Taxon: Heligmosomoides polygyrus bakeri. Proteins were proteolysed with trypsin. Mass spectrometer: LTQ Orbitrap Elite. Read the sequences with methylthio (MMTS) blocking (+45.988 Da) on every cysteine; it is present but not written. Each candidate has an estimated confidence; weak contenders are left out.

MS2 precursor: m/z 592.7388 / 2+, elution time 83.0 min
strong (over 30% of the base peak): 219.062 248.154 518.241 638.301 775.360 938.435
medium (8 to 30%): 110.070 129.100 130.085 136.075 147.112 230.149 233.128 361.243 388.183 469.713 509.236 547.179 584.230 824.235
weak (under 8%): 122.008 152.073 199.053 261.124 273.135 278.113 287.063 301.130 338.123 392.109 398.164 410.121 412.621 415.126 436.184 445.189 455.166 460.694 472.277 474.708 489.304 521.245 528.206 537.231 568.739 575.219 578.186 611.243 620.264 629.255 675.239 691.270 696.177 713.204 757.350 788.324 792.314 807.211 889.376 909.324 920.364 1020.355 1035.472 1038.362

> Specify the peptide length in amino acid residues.
Length: 9 residues.

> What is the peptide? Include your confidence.
CPYHCQLTK (99%)

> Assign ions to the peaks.
y1 = 147.11, y3 = 361.24, y4 = 489.30, y5 = 638.30, y6 = 775.36, y6²⁺ = 388.18, y7²⁺ = 469.71, y8 = 1035.47, y8²⁺ = 518.24, b3 = 410.12, b4 = 547.18, b5 = 696.18, b6 = 824.24, b6²⁺ = 412.62, b8 = 1038.36, y1-NH3 = 130.09, y2-H2O = 230.15, y4-NH3 = 472.28, y6-H2O = 757.35, y8-H2O²⁺ = 509.24, b3-H2O = 392.11, b6-NH3 = 807.21, b8-H2O = 1020.36, a1 = 122.01, a2 = 219.06, parent-NH3²⁺ = 584.23, internal PY-CO = 233.13, internal PY = 261.12, internal YH-CO = 273.14, internal HC = 287.06, internal YH = 301.13, internal HCQL = 528.21, internal YHCQ = 578.19, internal PYHCQ = 675.24, internal PYHCQL = 788.32, imm(H) = 110.07, imm(Y) = 136.08

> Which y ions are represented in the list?
y1, y3, y4, y5, y6, y7 and y8.

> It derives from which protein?
Sushi domain-containing protein (HPBE_LOCUS13571, A0A183FY74), residues 77 to 85.

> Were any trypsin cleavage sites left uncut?
None were missed.

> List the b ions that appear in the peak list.
b3, b4, b5, b6 and b8.